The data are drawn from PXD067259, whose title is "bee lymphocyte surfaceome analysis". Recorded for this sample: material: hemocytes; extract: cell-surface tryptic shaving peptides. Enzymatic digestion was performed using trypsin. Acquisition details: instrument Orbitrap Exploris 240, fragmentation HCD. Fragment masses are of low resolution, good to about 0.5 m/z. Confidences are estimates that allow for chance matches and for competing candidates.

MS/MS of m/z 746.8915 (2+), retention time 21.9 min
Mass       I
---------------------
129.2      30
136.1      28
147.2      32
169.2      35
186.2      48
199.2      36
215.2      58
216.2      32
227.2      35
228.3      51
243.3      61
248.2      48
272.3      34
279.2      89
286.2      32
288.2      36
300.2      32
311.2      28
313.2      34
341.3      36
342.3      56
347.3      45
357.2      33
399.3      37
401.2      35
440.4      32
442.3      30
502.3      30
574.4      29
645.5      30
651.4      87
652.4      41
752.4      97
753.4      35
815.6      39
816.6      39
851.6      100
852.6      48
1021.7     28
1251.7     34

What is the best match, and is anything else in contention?
ANNTNYGLAAGVVTK (secure, 99%)

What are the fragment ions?
129.2 y1-H2O
136.1 immonium Y
147.2 y1
169.2 b2-NH3
186.2 b2
248.2 y2
272.3 a3
300.2 b3
347.3 y3
401.2 b4
574.4 y6
645.5 y7
815.6 y9

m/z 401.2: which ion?
The identity of the m/z 401.2 peak is b4: the first 4 residues (ANNT), charge 1+.

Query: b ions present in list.
b2, b3 and b4.

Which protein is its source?
Retinal dehydrogenase 1 (LOC408559, A0A7M7TEV4), residues 411 to 425.

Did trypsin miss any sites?
The peptide contains none.